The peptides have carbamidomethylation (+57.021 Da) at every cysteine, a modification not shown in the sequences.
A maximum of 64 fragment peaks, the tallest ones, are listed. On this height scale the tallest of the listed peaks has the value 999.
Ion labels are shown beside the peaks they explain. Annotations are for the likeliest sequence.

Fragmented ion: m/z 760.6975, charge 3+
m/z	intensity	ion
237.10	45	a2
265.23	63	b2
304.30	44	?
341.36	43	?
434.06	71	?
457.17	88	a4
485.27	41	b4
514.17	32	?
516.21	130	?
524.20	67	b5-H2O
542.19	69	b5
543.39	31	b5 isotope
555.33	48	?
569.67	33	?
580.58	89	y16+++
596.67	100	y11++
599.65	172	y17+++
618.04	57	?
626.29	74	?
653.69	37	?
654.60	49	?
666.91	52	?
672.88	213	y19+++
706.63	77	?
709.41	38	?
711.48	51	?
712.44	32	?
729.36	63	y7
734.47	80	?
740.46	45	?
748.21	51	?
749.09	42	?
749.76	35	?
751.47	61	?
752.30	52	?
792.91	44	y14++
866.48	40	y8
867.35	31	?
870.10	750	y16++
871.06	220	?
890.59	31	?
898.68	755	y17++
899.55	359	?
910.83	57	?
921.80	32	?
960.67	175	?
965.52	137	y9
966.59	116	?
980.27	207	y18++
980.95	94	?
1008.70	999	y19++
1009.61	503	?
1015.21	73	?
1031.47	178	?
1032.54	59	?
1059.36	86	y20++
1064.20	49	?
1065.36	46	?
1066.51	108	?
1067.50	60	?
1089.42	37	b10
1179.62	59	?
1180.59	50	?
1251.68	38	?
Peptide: YTGYGPGYDDIIVHGDLEAPK, 99%
Modifications: none | Chemical formula: C104H150N24O34 | Calculated mass: 2279.0746 Da | Mass error: -1.7 ppm | Intensity explained: 53% | Cleavages seen: 10 of 20 | Source protein: Apoptosis-inducing factor 3 (CGI_10006300, K1QFI3) | Residues: 811-831 | Measured neutral mass: 2279.071 Da | Order not shown by the fragments: P6-G7, Y8-D10, G15-K21

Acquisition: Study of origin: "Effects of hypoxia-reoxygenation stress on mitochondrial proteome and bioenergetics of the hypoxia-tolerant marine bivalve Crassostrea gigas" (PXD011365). Origin (species): Magallana gigas. Sample conditions: material: gill mitochondria; extract: phosphoprotein-enriched mitochondrial proteins. Cleavage enzyme: trypsin. Expect fragment mass errors of up to 0.5 m/z.